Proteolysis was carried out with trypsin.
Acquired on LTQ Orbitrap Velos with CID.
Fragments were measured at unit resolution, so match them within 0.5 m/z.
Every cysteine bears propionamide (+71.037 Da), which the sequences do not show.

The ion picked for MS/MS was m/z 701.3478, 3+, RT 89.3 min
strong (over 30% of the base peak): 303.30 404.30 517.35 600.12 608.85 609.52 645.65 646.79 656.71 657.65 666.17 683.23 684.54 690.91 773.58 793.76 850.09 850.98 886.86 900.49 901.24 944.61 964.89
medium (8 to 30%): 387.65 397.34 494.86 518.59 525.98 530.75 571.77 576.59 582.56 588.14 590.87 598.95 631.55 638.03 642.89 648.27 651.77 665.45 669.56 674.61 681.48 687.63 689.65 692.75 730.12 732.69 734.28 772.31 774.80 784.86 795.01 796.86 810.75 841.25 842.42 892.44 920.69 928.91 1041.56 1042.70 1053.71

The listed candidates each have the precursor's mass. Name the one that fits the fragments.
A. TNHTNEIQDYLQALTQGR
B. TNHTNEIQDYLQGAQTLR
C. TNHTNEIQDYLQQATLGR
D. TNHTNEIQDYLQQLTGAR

TNHTNEIQDYLQQLTGAR, option D. Ion matches (b and y): 11 for A, 14 for B, 13 for C and 18 for D.

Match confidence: confident, 99%
Peaks accounted for:
303.30,y3
404.30,y4
517.35,y5
608.85,b10^2+
645.65,y6
665.45,b11^2+
773.58,y7
793.76,b13^2+
841.25,b14-18^2+
850.09,b14^2+
886.86,y8
900.49,b15^2+
964.89,b17^2+
1053.71,b9